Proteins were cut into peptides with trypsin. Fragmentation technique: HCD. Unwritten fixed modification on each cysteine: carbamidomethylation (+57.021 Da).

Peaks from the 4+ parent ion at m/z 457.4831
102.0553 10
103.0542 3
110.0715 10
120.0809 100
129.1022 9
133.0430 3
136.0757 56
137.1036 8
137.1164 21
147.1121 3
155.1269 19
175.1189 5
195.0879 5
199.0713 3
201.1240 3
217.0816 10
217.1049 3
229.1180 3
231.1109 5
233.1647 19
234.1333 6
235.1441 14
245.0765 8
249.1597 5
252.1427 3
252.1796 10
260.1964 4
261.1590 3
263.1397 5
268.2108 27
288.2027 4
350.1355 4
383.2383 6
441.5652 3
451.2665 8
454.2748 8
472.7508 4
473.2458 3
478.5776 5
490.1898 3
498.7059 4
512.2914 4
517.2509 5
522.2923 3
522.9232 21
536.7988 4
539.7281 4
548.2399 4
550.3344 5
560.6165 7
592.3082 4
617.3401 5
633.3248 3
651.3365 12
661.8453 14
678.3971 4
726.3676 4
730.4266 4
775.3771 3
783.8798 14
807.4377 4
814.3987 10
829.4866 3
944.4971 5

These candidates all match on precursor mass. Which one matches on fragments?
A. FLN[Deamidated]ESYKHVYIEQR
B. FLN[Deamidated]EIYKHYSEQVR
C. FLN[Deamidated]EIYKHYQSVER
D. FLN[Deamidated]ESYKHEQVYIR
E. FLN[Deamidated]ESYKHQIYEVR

Option D. How many b and y ions does each candidate match? 12 for A, 8 for B, 8 for C, 16 for D and 12 for E.

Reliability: 99%
Peak labels: 102.06 -> imm. E, 110.07 -> imm. H, 120.08 -> imm. F, 136.08 -> imm. Y, 175.12 -> y1, 199.07 -> ES-H2O internal, 201.12 -> LN[Deamidated]-CO internal, 217.08 -> ES internal, 229.12 -> LN[Deamidated] internal, 233.16 -> a2, 235.14 -> VY-CO internal, 245.08 -> N[Deamidated]E internal, 261.16 -> b2, 263.14 -> VY internal, 288.20 -> y2, 441.57 -> y10^3+, 451.27 -> y3, 472.75 -> y7^2+, 522.92 -> y12^3+, 536.80 -> y8^2+, 550.33 -> y4, 560.62 -> y13^3+, 661.85 -> y10^2+, 678.40 -> y5, 726.37 -> y11^2+, 783.88 -> y12^2+, 807.44 -> y6, 944.50 -> y7